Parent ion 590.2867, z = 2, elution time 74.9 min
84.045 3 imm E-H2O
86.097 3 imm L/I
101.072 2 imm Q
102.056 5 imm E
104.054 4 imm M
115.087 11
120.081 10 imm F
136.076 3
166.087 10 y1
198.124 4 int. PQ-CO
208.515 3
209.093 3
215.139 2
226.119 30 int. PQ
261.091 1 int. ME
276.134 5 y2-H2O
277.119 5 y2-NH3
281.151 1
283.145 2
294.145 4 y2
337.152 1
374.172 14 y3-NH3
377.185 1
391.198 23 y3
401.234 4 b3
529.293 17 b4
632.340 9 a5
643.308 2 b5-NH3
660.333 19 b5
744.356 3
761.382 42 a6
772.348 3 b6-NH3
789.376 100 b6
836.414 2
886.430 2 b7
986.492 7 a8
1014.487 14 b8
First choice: RMIQMEPQF (confident)
Mods: none | Molecular formula: C51H82N14O14S2 | Calculated mass: 1178.5576 Da | Error: +1.0 ppm | Bond coverage: 6 of 8 | Protein: Spondin-1 (SPON1, Q9HCB6) | Protein positions: 693-701 | Stretches of unproven order: R1-I3

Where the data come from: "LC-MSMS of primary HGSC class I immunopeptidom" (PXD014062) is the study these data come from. In terms of species, the sample is from Homo sapiens. Experimental condition: material: ovarian tumor tissue; clinical group: high-grade serous ovarian carcinoma; extract: MHC class I immunoprecipitated peptides (W6/32). Measurement was carried out with no protease digestion. Measurements were performed with Q Exactive HF as the instrument.